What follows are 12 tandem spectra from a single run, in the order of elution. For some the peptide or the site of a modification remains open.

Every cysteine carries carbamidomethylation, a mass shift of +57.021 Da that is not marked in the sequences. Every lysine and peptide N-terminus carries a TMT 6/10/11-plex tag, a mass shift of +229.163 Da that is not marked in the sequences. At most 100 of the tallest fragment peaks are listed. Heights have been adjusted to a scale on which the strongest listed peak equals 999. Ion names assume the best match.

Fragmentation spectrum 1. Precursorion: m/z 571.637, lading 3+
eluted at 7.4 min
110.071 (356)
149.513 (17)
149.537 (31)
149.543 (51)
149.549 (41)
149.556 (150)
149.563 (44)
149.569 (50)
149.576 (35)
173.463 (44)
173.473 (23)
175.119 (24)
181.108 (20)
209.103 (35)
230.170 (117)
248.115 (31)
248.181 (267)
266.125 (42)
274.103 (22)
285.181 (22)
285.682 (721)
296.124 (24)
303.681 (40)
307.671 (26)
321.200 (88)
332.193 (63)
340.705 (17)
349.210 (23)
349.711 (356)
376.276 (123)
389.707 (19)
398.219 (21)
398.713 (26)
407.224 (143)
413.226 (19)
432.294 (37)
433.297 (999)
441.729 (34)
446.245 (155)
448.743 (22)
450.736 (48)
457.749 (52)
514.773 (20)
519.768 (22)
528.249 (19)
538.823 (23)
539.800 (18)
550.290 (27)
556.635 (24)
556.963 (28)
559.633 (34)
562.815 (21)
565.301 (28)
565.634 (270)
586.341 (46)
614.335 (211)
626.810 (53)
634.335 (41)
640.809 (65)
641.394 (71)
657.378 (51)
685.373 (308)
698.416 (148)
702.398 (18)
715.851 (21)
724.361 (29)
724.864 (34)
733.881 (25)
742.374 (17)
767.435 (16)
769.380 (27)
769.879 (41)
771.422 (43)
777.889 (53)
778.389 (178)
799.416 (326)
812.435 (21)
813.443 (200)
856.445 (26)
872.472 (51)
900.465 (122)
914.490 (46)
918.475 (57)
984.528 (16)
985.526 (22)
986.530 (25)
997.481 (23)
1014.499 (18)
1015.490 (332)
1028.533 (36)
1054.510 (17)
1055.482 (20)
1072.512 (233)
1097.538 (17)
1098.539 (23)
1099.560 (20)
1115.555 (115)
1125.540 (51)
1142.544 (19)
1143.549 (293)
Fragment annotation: none
Best candidate: no peptide assigned
Neutral mass: 1711.889 Da

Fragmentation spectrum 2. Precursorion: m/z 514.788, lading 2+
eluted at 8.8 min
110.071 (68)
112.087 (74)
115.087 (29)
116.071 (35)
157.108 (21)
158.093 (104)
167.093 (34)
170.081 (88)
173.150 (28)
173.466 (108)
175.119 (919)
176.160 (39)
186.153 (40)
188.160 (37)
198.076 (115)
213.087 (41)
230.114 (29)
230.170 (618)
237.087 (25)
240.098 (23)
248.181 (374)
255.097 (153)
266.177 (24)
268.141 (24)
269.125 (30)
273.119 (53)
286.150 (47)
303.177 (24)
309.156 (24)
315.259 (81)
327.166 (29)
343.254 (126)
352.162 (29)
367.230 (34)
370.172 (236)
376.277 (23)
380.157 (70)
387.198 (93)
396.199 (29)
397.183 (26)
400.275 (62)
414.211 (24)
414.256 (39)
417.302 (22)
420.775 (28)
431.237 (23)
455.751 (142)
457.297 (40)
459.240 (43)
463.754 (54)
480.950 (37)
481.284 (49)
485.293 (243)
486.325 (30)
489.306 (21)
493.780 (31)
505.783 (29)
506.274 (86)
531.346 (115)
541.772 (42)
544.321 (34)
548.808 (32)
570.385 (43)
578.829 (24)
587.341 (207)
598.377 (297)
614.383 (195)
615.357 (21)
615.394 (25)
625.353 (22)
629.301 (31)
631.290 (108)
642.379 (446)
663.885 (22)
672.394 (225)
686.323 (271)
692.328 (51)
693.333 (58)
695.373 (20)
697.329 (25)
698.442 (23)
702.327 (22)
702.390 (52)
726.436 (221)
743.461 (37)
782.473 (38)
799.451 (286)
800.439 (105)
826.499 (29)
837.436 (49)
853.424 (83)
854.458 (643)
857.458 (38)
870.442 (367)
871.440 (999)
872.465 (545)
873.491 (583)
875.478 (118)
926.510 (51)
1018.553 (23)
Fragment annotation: none
Best candidate: unknown
Neutral mass: 1027.561 Da

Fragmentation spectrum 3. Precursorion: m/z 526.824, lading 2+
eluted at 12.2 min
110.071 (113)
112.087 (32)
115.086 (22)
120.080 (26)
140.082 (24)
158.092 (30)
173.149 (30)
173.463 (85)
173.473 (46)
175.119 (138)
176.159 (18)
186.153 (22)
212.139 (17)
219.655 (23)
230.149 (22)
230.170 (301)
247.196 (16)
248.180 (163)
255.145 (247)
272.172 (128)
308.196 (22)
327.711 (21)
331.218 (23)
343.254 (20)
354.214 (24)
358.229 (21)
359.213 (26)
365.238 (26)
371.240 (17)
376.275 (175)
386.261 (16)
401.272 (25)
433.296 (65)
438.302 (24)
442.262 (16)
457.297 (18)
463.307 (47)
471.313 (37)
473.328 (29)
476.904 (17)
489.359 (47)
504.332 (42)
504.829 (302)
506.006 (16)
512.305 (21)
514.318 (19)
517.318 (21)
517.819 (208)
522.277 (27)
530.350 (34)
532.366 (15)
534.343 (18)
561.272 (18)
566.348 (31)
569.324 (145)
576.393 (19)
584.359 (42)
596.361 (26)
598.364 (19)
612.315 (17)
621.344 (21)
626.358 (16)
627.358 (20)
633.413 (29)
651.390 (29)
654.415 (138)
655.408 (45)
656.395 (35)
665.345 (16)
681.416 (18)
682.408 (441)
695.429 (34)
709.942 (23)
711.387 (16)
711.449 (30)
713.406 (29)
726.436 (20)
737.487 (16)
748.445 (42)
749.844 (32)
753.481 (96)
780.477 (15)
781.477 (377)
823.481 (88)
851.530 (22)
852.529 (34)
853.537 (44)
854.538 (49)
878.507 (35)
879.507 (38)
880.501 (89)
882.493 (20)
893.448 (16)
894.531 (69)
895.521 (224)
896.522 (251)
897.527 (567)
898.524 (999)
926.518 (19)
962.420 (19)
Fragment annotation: none
Best candidate: none found
Neutral mass: 1051.633 Da

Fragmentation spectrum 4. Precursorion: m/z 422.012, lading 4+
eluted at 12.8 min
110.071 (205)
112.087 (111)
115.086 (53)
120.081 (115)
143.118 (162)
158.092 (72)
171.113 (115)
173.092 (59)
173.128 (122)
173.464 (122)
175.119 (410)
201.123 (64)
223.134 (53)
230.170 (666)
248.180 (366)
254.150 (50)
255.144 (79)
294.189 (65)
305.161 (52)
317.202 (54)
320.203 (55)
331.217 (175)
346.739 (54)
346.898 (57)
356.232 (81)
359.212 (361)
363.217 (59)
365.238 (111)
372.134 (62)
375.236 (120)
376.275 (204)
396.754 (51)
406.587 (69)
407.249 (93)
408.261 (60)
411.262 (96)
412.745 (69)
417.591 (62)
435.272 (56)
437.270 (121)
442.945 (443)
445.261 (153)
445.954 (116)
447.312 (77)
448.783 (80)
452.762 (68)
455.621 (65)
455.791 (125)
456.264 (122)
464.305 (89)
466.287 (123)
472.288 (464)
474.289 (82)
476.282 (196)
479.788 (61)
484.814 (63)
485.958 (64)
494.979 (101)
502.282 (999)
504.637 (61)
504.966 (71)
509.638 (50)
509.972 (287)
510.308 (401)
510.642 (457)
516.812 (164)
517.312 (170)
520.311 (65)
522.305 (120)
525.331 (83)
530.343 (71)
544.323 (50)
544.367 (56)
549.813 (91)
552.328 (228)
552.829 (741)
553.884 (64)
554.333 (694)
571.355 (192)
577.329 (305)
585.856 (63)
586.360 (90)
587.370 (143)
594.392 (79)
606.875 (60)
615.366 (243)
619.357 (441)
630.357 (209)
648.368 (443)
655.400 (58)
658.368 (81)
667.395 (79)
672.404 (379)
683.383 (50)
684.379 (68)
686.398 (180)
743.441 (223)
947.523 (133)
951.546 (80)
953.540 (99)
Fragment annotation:
* 175.119 = y1 +R
* 435.272 = y3 +IF
* 522.305 = y4 +S
* 619.357 = y5 +P
* 442.945 = y9+++
* 359.212 = b1 +E
* 456.264 = b2 +P
* 455.791 = b4++ +PK
* 356.232 = b5+++ +R
* 417.591 = b7+++ +PS
* 158.092 = y1-NH3
* 305.161 = y2-NH3
* 606.875 = y8-NH3++
* 655.400 = y9-NH3++
* 331.217 = a1
* 112.087 = immonium R-NH3
* 120.081 = immonium F
* 230.170 = cleaved tag
Best candidate: EPPKRPSIFR (90%)
Formula: C72[13C]8H131N19[15N]2O18
Neutral mass: 1684.019 Da
Order not fixed by the main ion series: P3-K4, I8-F9

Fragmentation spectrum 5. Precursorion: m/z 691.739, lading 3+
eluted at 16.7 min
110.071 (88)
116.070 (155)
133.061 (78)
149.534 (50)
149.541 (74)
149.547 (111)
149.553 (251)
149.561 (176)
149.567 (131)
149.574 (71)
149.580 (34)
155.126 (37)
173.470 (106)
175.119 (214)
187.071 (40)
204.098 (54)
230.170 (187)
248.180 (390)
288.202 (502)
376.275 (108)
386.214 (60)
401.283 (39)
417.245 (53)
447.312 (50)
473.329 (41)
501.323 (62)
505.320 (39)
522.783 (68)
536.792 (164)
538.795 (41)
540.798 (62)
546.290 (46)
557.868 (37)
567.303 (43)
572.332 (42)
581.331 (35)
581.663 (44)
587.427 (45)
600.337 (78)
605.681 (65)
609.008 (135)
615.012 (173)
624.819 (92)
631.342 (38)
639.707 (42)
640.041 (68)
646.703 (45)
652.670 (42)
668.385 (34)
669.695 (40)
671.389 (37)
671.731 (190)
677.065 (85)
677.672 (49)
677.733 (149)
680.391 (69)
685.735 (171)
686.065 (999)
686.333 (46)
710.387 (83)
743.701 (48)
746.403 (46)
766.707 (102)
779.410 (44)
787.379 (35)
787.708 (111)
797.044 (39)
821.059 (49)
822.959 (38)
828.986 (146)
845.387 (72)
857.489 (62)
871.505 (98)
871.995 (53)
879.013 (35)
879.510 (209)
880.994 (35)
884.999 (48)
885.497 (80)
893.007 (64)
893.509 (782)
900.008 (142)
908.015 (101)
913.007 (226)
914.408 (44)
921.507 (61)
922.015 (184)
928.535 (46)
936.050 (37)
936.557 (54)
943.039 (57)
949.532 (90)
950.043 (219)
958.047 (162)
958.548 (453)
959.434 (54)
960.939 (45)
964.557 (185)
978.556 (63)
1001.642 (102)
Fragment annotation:
* 175.119 = y1 +R
* 288.202 = y2 +L
* 417.245 = y3 +E
* 546.290 = y4 +E
* 536.792 = y8++
* 587.427 = b1 +K
* 401.283 = b3++ +TL
* 1001.642 = b5 +AE
* 501.323 = b5++
* 557.868 = b6++ +I
* 828.986 = b10++
* 893.509 = b11++ +E
* 950.043 = b12++ +L
* 884.999 = b11-NH3++
* 685.735 = p-H2O+++
* 686.065 = p-NH3+++
* 230.170 = cleaved tag
* 885.497 = b11-NH3++ M+1
Best candidate: KTLAEIQREEELR (90%)
Formula: C84[13C]8H159N23[15N]2O28
Neutral mass: 2072.195 Da
Order not fixed by the main ion series: T2-L3, A4-E5, Q7-E9

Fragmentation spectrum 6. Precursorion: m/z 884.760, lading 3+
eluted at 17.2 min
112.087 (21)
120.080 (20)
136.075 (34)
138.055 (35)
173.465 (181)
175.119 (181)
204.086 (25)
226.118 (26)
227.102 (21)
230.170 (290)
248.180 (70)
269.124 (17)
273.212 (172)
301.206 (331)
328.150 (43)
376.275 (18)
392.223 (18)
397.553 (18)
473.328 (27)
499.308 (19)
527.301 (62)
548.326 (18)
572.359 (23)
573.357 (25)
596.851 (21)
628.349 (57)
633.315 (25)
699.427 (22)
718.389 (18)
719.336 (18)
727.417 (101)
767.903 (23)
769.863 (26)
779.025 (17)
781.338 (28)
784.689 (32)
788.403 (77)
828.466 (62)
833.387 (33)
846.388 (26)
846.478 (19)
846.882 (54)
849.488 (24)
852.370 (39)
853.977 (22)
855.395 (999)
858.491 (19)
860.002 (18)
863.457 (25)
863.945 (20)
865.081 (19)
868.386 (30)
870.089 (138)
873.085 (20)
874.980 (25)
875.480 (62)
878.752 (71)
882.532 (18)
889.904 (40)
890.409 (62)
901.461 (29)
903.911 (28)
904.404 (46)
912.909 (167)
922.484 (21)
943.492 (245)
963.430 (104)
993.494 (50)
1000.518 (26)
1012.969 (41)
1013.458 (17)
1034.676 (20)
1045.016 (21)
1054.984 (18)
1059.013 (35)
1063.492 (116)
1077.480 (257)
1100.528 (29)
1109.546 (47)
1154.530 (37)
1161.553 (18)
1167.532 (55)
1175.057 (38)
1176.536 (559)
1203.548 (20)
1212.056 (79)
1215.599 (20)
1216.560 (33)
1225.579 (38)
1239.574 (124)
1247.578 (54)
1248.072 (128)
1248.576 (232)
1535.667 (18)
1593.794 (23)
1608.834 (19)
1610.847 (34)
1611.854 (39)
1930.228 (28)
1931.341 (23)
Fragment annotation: none
Best candidate: no confident match
Neutral mass: 2651.258 Da

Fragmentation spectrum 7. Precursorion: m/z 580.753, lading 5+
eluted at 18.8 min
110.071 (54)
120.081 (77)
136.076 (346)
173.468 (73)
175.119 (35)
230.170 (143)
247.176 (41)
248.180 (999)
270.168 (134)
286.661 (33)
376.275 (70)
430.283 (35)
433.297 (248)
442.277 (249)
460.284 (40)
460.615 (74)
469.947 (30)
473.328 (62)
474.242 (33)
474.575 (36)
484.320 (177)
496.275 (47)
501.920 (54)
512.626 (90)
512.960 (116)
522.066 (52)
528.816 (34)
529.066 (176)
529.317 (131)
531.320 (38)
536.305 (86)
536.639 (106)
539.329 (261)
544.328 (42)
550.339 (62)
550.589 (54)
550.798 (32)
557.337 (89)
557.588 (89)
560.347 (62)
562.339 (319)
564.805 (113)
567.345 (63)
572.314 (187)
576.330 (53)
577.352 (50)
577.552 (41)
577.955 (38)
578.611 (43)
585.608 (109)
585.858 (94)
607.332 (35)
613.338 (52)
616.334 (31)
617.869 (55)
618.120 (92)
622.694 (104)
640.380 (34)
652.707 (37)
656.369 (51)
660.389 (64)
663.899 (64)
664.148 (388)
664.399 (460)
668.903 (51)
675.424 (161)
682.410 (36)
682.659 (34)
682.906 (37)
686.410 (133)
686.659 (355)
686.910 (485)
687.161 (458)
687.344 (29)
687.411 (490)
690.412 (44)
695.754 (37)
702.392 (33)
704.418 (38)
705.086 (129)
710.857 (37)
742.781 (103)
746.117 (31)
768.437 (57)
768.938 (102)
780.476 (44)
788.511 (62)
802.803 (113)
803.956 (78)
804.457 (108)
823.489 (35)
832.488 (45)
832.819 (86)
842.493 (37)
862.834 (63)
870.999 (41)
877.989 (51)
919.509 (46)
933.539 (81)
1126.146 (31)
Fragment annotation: none
Best candidate: unknown
Neutral mass: 2898.729 Da

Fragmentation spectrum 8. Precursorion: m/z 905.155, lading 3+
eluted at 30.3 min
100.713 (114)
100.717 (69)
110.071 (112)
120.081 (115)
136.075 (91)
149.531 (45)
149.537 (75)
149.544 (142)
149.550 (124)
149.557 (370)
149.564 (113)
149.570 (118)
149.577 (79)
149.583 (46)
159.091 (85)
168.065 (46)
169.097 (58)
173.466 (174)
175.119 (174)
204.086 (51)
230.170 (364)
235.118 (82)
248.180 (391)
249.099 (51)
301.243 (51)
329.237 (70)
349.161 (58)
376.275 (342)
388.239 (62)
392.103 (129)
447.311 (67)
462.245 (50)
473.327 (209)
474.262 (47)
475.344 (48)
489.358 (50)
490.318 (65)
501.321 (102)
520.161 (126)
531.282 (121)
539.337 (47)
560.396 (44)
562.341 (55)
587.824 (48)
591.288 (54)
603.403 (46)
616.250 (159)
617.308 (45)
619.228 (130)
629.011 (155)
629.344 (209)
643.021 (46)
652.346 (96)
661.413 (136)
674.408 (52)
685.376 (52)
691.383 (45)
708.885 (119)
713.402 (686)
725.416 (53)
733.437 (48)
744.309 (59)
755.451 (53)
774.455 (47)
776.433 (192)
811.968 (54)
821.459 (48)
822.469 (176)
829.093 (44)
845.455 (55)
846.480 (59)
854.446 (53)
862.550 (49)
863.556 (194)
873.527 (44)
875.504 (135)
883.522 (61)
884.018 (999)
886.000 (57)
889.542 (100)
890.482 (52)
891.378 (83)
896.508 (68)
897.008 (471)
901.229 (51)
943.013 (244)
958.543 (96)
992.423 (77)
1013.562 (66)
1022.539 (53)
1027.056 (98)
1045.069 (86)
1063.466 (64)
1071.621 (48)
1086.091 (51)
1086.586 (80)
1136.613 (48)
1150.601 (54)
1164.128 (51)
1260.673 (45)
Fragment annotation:
* 376.275 = y1 +K
* 475.344 = y2 +V
* 661.413 = y4 +GE
* 388.239 = b2 +SA
* 501.321 = b3 +I
* 713.402 = b5 +PD
* 474.262 = b7++ +PH
* 531.282 = b8++ +N
* 587.824 = b9++ +I
* 652.346 = b10++ +E
* 708.885 = b11++ +L
* 473.327 = a3
* 110.071 = immonium H
* 136.075 = immonium Y
* 230.170 = cleaved tag
Best candidate: SAIPDPHNIELYLM(+15.99)VNGEVK (90%)
Formula: C116[13C]8H199N27[15N]2O36S
Neutral mass: 2712.443 Da
Order not fixed by the main ion series: S1-A2, P4-D5, P6-H7, Y12-N16, G17-E18

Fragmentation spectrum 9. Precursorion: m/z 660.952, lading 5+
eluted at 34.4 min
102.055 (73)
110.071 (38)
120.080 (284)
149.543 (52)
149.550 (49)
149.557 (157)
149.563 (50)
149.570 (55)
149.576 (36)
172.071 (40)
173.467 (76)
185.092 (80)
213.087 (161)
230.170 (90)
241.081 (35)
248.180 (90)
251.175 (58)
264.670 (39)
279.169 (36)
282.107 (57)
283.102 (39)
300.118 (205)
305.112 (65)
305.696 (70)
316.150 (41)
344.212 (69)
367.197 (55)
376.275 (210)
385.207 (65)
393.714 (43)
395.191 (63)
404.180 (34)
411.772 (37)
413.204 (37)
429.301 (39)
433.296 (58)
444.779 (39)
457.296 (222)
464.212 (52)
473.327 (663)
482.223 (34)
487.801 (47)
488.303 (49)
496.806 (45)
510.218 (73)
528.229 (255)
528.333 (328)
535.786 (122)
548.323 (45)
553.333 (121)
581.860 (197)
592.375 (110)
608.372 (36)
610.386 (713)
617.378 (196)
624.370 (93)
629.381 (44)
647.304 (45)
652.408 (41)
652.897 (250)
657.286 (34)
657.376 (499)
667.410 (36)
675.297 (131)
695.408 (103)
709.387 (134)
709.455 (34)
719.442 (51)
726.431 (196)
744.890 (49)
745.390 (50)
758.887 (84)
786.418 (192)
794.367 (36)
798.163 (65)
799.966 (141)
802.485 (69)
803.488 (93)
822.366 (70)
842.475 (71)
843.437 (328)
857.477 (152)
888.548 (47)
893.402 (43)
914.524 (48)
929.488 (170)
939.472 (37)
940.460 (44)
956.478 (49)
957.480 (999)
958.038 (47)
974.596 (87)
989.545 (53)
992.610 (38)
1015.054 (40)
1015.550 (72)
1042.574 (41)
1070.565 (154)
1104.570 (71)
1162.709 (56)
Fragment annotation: none
Best candidate: not identified
Neutral mass: 3299.724 Da

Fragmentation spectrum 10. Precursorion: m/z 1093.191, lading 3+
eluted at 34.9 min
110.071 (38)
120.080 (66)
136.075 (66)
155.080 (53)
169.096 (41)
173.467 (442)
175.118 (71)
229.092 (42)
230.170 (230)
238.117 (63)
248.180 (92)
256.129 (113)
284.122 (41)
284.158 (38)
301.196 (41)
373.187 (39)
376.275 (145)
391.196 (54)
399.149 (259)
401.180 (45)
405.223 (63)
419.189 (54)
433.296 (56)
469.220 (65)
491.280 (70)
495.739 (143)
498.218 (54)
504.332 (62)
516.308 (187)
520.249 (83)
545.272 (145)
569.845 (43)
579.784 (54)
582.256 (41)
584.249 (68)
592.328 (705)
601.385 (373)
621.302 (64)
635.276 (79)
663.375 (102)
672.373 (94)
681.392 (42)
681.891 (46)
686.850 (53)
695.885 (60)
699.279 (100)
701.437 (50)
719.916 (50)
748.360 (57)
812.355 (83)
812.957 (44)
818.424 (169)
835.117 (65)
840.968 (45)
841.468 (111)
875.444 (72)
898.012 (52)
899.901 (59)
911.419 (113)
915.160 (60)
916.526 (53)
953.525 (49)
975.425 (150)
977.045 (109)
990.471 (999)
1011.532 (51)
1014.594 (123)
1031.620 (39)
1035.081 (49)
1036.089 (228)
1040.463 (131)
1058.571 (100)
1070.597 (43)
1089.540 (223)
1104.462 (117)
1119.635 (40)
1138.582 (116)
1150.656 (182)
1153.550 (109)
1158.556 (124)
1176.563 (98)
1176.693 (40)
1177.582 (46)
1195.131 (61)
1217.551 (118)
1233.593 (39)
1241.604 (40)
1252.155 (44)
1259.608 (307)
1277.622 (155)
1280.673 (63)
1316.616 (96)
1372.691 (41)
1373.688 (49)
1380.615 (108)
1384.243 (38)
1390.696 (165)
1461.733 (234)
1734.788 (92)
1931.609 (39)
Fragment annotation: none
Best candidate: no confident match
Neutral mass: 3276.551 Da

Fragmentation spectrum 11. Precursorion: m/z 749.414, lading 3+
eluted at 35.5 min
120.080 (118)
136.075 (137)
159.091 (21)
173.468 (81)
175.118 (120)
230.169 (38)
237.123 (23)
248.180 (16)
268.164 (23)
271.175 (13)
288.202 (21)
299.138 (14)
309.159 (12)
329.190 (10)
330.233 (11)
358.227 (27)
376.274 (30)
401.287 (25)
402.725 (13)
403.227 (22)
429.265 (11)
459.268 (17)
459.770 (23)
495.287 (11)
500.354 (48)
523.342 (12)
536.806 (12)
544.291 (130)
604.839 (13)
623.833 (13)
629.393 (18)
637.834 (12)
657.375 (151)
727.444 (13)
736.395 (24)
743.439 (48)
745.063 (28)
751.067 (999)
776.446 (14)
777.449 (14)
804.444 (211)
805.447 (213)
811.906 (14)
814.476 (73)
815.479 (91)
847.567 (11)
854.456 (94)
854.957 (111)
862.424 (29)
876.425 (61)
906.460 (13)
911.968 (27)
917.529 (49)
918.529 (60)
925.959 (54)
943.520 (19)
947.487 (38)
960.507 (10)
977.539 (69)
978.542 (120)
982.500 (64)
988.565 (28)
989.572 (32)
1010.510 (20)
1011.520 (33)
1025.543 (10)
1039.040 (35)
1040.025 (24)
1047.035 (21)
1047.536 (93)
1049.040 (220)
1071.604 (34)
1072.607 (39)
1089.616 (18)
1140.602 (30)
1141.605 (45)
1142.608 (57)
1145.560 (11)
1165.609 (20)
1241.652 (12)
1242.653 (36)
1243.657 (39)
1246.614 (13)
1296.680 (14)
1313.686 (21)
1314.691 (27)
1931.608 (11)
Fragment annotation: none
Best candidate: not identified
Neutral mass: 2245.220 Da

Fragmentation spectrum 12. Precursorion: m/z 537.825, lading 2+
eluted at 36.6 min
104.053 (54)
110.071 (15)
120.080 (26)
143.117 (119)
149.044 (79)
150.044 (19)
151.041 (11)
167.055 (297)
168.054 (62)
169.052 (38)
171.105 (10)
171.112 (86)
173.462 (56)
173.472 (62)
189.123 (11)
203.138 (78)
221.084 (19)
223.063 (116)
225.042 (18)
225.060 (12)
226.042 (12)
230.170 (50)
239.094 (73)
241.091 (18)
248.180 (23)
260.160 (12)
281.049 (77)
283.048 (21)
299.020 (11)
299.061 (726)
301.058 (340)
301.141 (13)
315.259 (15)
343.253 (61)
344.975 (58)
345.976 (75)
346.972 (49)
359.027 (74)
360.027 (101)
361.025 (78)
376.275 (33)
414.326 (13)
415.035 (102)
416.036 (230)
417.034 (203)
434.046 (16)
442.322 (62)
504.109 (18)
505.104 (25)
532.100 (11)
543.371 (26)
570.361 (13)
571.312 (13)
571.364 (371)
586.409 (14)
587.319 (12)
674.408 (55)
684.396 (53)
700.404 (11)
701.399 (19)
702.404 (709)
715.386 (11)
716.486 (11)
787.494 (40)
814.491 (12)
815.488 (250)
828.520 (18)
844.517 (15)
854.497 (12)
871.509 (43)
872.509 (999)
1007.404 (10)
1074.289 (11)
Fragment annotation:
* 203.138 = y2 +LA
* 260.160 = y3 +G
* 343.253 = b1 +L
* 442.322 = b2 +V
* 571.364 = b3 +E
* 702.404 = b4 +M
* 815.488 = b5 +L
* 872.509 = b6 +G
* 684.396 = b4-H2O
* 854.497 = b6-H2O
* 315.259 = a1
* 414.326 = a2
* 543.371 = a3
* 674.408 = a4
* 787.494 = a5
* 844.517 = a6
* 143.117 = int. LG-CO
* 171.112 = int. LG
* 104.053 = immonium M
* 230.170 = cleaved tag
Best candidate: LVEMLGLA (80%)
Neutral mass: 1073.635 Da

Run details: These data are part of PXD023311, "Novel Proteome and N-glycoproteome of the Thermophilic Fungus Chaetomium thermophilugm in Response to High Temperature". Species sampled: Thermochaetoides thermophila. Sample conditions: strain: CGMCC 3.17990; material: mycelium; medium: CCM medium; time: 3 days growth; temperature: 30, 50 and 55 °C mixed in one TMT set; fraction: 15. Digestion protease: trypsin. The fragmentation method was HCD, and the measurements were made on Q Exactive Plus.